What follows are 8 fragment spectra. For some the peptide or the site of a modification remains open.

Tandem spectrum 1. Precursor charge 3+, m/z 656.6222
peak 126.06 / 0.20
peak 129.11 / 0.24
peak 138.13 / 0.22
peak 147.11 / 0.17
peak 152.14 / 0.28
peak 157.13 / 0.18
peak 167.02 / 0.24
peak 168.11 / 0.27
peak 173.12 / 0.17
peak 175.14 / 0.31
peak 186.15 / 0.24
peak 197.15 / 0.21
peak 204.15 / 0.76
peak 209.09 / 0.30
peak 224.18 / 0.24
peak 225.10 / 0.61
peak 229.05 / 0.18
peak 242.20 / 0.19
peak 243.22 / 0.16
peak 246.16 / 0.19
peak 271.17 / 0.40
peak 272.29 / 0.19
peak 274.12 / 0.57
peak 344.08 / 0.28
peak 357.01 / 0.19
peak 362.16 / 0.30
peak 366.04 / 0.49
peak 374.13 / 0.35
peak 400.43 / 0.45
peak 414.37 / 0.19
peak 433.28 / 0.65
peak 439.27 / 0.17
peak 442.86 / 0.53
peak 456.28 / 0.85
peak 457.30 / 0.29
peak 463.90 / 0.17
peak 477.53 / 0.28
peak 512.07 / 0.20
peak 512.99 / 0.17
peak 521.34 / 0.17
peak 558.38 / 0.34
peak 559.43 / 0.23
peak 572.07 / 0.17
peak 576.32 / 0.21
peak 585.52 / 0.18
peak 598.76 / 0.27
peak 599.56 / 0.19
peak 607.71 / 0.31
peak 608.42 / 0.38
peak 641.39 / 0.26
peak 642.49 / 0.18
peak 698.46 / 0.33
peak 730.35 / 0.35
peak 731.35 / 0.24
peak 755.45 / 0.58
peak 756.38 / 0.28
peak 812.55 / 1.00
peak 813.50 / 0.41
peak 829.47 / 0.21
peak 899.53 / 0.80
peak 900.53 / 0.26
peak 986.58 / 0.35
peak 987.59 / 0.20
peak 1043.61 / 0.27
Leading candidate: SHHAPMS[Phospho]PGSSGGGGQPLAR
Chance of being right: 95%
Lower-ranked matches: none close
Observed mass: 1966.845 Da
What each peak is: 157.13 = y1-H2O; 175.14 = y1; 197.15 = a2; 225.10 = b2; 246.16 = y2; 362.16 = b3; 414.37 = b8-H3PO4^2+; 433.28 = b4; 439.27 = y4-NH3; 442.86 = b9-H3PO4^2+; 456.28 = y4; 457.30 = y4 isotope; 558.38 = b12-H3PO4^2+; 607.71 = b12^2+; 641.39 = y6; 698.46 = y7; 730.35 = b7-H3PO4; 755.45 = y8; 812.55 = y9; 813.50 = y9 isotope; 899.53 = y10; 900.53 = y10 isotope; 986.58 = y11; 987.59 = y11 isotope; 1043.61 = y12

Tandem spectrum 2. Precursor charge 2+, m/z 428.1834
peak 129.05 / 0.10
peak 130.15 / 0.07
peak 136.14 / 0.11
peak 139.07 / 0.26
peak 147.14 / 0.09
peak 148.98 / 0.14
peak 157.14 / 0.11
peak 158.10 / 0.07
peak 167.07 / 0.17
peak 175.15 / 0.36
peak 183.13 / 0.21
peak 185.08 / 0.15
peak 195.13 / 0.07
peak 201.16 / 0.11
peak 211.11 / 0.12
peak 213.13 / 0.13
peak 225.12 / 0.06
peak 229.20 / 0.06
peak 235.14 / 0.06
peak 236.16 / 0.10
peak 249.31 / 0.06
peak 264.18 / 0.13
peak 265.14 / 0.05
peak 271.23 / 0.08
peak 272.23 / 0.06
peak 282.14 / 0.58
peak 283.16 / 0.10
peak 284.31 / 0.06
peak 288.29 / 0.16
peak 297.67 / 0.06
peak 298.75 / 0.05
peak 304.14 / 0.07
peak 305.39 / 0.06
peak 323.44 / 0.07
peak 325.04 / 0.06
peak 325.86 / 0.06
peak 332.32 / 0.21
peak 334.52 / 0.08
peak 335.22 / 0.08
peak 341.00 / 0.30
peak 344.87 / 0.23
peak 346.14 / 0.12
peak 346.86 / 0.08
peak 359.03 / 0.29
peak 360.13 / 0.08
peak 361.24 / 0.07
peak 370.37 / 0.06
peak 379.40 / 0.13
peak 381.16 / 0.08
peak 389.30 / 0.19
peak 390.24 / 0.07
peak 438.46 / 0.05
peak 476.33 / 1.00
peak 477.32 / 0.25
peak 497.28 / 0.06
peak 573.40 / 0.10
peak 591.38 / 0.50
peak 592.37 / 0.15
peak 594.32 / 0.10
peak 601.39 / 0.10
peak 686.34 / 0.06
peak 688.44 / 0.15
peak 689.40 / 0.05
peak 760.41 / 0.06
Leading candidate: S[Phospho]PDSTLR
Chance of being right: 99%
Lower-ranked matches: none close
Observed mass: 854.352 Da
What each peak is: 157.14 = y1-H2O; 167.07 = b2-H3PO4; 175.15 = y1; 265.14 = b2; 271.23 = y2-NH3; 282.14 = b3-H3PO4; 288.29 = y2; 344.87 = y6^2+; 379.40 = parent-H3PO4^2+; 389.30 = y3; 476.33 = y4; 477.32 = y4 isotope; 591.38 = y5; 592.37 = y5 isotope; 688.44 = y6; 689.40 = y6 isotope

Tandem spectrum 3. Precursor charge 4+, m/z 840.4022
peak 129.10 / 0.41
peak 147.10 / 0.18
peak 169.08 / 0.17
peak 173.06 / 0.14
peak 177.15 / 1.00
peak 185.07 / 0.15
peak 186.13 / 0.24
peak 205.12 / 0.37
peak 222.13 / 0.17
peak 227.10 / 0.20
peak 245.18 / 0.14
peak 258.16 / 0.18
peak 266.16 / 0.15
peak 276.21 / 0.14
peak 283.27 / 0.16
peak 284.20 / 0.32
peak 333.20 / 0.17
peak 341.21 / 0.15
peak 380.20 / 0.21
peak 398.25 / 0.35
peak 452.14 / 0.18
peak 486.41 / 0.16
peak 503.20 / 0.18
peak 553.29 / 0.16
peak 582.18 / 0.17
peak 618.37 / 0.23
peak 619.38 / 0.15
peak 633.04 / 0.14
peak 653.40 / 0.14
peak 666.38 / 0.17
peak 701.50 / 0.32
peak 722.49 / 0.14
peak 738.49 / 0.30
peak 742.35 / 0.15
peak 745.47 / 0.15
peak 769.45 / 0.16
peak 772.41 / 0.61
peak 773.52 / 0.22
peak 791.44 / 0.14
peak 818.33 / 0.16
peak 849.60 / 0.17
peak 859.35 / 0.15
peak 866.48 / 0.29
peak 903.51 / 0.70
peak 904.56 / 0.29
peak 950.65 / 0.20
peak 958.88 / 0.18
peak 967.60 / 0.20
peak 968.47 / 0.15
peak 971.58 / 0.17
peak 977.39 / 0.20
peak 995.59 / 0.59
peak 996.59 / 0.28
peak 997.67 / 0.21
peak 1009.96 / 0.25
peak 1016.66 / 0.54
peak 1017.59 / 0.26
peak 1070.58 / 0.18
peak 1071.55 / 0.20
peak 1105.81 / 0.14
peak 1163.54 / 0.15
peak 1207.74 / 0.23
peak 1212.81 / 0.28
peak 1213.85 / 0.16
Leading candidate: GFQPSRPTAQQEPDGKPASS[Phospho]PVIMASQTTHK
Chance of being right: 75%
Lower-ranked matches: GFQPSRPTAQQEPDGKPAS[Phospho]SPVIMASQTTHK (prob. 20%)
Positional isomers that this scan does not fully resolve.
Observed mass: 3357.580 Da
What each peak is (top candidate): 129.10 = y1-H2O; 147.10 = y1; 177.15 = a2; 205.12 = b2; 284.20 = y2; 333.20 = b3; 486.41 = y4; 701.50 = y6; 772.41 = y7; 773.52 = y7 isotope; 903.51 = y8; 904.56 = y8 isotope; 967.60 = y19-H3PO4^2+; 1016.66 = y9 or y19^2+; 1070.58 = b10; 1212.81 = y11; 1213.85 = y11 isotope

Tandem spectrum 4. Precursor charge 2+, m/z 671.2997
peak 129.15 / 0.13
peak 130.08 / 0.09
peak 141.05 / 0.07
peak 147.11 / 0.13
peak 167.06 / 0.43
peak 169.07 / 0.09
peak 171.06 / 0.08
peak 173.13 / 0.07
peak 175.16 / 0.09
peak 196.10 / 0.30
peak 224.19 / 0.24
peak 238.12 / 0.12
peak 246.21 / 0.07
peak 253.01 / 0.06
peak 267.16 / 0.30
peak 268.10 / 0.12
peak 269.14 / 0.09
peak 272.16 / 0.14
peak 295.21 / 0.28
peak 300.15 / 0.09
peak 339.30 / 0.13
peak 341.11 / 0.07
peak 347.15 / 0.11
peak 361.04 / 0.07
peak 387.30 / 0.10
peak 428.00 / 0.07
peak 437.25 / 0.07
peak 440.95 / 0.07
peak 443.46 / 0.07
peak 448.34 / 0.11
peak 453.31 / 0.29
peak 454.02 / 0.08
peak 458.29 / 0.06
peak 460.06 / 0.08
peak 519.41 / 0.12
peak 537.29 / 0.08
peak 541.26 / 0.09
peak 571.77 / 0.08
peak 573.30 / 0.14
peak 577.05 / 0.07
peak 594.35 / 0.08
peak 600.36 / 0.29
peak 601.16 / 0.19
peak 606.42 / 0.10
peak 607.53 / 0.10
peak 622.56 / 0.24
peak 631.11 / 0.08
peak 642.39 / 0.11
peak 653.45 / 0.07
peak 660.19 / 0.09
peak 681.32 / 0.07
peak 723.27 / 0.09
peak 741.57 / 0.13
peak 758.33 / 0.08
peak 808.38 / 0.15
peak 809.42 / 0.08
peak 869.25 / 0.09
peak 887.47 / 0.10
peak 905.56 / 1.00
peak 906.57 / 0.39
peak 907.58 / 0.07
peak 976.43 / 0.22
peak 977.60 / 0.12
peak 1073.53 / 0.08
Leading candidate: TS[Phospho]PAPSDSATTVK
Chance of being right: 95%
Lower-ranked matches: none close
Observed mass: 1340.585 Da
What each peak is: 129.15 = y1-H2O; 147.11 = y1; 171.06 = b2-H3PO4; 246.21 = y2; 339.30 = b4-H3PO4; 347.15 = y3; 361.04 = y7^2+; 437.25 = b4; 448.34 = y4; 453.31 = y9^2+; 519.41 = y5; 537.29 = y11^2+; 606.42 = y6; 622.56 = parent-H3PO4^2+; 808.38 = y8; 809.42 = y8 isotope; 887.47 = y9-H2O; 905.56 = y9; 906.57 = y9 isotope; 976.43 = y10; 977.60 = y10 isotope; 1073.53 = y11

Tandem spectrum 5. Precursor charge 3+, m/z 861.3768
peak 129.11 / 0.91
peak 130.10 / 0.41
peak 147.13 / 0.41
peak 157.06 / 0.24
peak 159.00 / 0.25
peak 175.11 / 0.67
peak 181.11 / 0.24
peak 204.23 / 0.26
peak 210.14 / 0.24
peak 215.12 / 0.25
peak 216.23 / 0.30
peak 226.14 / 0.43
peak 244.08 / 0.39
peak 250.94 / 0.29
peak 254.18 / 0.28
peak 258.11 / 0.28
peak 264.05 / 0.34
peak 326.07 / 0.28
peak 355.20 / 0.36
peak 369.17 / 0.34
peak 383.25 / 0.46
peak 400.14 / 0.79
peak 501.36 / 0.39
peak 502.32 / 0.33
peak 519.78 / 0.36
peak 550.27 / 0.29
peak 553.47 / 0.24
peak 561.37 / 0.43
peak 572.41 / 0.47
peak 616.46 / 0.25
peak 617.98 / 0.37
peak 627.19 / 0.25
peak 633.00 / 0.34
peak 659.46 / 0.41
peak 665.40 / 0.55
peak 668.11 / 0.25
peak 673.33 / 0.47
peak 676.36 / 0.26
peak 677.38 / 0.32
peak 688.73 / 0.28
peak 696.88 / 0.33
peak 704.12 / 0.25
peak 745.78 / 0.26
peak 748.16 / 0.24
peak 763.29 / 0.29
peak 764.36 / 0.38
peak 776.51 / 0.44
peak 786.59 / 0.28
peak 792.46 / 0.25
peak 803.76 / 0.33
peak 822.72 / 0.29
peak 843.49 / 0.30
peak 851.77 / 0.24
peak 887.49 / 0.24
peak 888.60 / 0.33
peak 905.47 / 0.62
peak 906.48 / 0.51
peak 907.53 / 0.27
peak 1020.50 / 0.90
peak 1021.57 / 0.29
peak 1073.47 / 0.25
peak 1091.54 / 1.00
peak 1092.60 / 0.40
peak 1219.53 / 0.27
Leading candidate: no peptide assigned
Observed mass: 2581.109 Da

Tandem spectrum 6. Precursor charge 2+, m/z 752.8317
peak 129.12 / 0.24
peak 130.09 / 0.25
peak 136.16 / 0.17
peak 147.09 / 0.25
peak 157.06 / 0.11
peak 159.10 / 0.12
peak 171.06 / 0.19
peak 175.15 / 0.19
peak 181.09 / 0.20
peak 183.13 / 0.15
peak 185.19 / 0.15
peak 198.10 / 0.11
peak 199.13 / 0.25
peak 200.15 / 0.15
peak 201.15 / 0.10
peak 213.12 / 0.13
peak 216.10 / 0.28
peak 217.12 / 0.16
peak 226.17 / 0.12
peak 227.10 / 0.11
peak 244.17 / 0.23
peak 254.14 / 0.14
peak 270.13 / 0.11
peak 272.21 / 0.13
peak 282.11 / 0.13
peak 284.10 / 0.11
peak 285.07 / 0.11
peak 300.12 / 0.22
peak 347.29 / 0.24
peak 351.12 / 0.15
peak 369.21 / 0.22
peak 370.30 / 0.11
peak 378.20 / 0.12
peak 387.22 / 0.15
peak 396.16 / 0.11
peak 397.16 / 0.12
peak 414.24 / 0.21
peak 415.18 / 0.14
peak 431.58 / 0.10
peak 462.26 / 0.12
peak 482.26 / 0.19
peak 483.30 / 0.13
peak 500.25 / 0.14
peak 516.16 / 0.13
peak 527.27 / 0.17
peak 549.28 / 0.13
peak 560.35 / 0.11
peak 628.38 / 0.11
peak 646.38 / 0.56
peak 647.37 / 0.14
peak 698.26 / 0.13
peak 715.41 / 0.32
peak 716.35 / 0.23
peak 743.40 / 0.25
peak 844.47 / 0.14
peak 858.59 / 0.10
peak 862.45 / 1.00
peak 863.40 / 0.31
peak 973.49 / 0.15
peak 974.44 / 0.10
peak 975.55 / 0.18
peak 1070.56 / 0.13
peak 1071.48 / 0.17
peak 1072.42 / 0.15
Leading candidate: ESTNIFS[Phospho]PSDSLK
Chance of being right: 99%
Lower-ranked matches: none close
Observed mass: 1503.649 Da
What each peak is: 129.12 = y1-H2O; 130.09 = y1-NH3; 147.09 = y1; 199.13 = b2-H2O; 300.12 = b3-H2O; 347.29 = y3; 414.24 = b4-H2O; 462.26 = y4; 527.27 = b5-H2O; 549.28 = y5; 628.38 = y6-H2O; 646.38 = y6; 647.37 = y6 isotope; 715.41 = y7-H3PO4; 862.45 = y8-H3PO4; 863.40 = y8-H3PO4 isotope; 975.55 = y9-H3PO4

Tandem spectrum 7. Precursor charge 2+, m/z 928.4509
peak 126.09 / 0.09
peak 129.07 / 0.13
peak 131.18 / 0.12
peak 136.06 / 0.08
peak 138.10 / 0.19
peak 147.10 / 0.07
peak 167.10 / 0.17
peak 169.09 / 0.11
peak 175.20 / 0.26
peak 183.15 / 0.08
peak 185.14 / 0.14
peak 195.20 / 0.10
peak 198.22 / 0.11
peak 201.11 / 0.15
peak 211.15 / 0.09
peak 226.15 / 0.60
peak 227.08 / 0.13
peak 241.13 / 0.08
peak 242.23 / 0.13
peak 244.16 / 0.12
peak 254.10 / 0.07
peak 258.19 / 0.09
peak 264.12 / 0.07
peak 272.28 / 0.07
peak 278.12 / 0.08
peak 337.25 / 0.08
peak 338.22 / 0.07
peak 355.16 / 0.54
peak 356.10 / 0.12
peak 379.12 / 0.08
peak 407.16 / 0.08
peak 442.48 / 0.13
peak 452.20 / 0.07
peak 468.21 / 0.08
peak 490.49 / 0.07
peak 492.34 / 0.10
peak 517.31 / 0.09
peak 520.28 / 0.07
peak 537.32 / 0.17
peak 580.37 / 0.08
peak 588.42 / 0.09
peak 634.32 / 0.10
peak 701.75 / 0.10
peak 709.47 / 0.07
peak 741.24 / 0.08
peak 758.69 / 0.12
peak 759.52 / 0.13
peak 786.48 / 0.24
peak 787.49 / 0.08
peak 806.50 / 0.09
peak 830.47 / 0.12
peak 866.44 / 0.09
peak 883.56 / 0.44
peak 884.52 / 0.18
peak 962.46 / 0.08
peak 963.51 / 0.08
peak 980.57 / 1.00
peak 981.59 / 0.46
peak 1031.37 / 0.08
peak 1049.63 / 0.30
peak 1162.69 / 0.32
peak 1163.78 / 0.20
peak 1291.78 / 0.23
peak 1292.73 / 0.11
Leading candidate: LQPQEIS[Phospho]PPPTANLDR
Chance of being right: 99%
Lower-ranked matches: none close
Observed mass: 1854.887 Da
What each peak is: 175.20 = y1; 242.23 = b2; 272.28 = y2-H2O; 442.48 = y8^2+; 517.31 = y4; 588.42 = y5; 709.47 = b6; 786.48 = y7; 787.49 = y7 isotope; 883.56 = y8; 884.52 = y8 isotope; 962.46 = y9-H2O; 963.51 = y9-NH3; 980.57 = y9; 981.59 = y9 isotope; 1049.63 = y10-H3PO4; 1162.69 = y11-H3PO4; 1163.78 = y11-H3PO4 isotope; 1291.78 = y12-H3PO4; 1292.73 = y12-H3PO4 isotope

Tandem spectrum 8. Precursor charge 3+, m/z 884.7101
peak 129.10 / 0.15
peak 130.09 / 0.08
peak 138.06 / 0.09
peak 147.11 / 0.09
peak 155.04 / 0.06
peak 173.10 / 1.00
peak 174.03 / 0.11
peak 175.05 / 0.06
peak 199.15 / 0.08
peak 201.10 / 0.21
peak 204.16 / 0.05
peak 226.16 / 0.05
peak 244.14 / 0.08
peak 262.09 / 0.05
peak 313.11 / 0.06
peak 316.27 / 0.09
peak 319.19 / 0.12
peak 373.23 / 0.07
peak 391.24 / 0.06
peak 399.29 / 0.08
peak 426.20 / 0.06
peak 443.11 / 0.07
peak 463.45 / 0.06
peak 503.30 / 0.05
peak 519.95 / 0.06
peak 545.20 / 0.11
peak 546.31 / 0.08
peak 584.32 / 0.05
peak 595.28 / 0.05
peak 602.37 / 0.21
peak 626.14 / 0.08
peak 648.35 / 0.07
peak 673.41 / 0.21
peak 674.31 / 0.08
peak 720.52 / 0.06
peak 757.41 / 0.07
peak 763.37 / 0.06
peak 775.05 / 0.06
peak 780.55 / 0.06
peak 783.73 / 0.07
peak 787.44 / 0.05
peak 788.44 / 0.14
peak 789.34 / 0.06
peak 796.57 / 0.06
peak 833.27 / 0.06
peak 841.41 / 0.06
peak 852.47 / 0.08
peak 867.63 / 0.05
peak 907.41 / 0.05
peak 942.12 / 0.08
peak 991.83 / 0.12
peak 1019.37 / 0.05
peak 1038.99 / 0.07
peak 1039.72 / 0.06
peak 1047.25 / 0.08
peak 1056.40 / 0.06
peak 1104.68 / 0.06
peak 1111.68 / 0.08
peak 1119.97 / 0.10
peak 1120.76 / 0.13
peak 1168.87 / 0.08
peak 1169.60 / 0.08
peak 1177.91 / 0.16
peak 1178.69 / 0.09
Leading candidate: SLDGAEFS[Phospho]RPASVSENHDAGPEGDK
Chance of being right: 40%
Lower-ranked matches: SLDGAEFSRPAS[Phospho]VSENHDAGPEGDK (prob. 30%); SLDGAEFSRPASVS[Phospho]ENHDAGPEGDK (prob. 25%)
Positional isomers that this scan does not fully resolve.
Observed mass: 2651.108 Da
What each peak is (top candidate): 129.10 = y1-H2O; 147.11 = y1; 173.10 = a2; 201.10 = b2; 244.14 = y2-H2O; 262.09 = y2; 316.27 = b3; 319.19 = y3; 373.23 = b4; 426.20 = b5-H2O; 545.20 = y5; 584.32 = y6-H2O; 602.37 = y6; 673.41 = y7; 674.31 = y7 isotope; 720.52 = b7; 788.44 = y8; 907.41 = y9-H2O; 991.83 = y19-H3PO4^2+; 1039.72 = y10; 1119.97 = y22-H3PO4^2+; 1168.87 = y22^2+ or y11; 1177.91 = y23-H3PO4^2+

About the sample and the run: The sample was taken from Mus musculus. Recorded on Orbitrap Fusion Lumos. Fragment tolerance: 0.5 m/z.